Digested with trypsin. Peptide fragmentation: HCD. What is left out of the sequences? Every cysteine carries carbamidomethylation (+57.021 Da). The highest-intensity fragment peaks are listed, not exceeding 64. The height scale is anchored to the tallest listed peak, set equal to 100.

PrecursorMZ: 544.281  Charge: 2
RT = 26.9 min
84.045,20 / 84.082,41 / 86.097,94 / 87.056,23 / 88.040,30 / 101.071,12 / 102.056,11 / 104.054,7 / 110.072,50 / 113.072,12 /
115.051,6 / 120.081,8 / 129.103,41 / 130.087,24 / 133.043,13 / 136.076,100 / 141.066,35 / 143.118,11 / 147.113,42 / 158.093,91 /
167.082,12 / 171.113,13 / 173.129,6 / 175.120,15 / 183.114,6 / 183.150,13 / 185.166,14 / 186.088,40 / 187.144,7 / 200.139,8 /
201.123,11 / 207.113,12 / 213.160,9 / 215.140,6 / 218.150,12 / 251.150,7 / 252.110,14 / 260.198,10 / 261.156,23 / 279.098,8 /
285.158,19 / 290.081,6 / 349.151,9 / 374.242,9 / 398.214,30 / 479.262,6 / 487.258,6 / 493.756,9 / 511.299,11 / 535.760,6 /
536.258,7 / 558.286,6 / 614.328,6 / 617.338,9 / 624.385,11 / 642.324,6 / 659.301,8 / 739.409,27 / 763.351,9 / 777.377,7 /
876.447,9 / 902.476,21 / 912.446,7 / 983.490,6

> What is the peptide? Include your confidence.
NAYDLLHNK
Confidence: secure, 99%
Runners-up: n/a

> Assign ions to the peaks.
ion	m/z
y(1)	147.113
y(2)	261.156
y(3)	398.214
y(4)	511.299
y(5)	624.385
y(6)	739.409
y(7)	902.476
y(8)(2+)	487.258
b(2)	186.088
b(3)	349.151
y(1)-H2O	129.103
y(1)-NH3	130.087
a(1)	87.056
a(2)	158.093
int LH	251.150
int HN	252.110
int YD	279.098
int DLLH	479.262
immonium K-NH3	84.082
immonium L/I	86.097
immonium D	88.040
immonium H	110.072
immonium Y	136.076

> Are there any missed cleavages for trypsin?
Zero missed sites.